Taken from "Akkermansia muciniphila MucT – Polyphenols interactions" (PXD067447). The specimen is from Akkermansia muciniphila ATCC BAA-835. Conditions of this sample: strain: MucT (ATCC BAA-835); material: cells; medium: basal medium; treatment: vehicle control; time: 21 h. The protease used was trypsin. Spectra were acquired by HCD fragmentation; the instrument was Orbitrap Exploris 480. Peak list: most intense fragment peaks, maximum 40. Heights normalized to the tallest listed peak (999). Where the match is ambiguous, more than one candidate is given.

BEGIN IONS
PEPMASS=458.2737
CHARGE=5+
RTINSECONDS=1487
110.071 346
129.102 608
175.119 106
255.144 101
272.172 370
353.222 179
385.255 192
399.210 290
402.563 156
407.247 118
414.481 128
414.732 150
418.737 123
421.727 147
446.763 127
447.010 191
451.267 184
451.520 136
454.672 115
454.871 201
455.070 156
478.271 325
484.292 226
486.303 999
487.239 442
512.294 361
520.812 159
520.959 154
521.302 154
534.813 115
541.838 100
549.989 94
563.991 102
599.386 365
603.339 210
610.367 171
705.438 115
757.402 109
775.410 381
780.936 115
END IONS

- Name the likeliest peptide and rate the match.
  RANGLKSDLIHINQKLTIPR
Confidence: confident, 99%

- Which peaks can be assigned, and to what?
  110.071 -> H immonium; 175.119 -> y1; 255.144 -> y2-NH3; 272.172 -> y2; 385.255 -> y3; 399.210 -> b4; 402.563 -> b11+++; 407.247 -> y10+++; 421.727 -> b8++; 454.672 -> parent-H2O^5; 454.871 -> parent-NH3^5; 455.070 -> parent-NH3^5 13C; 478.271 -> b9++; 486.303 -> y4; 512.294 -> b5; 520.959 -> b14+++; 534.813 -> b10++; 541.838 -> y9++; 549.989 -> y14+++; 599.386 -> y5; 603.339 -> b11++; 610.367 -> y10++; 780.936 -> b14++

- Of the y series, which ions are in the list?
  y1, y2, y3, y4, y5, y9, y10 and y14.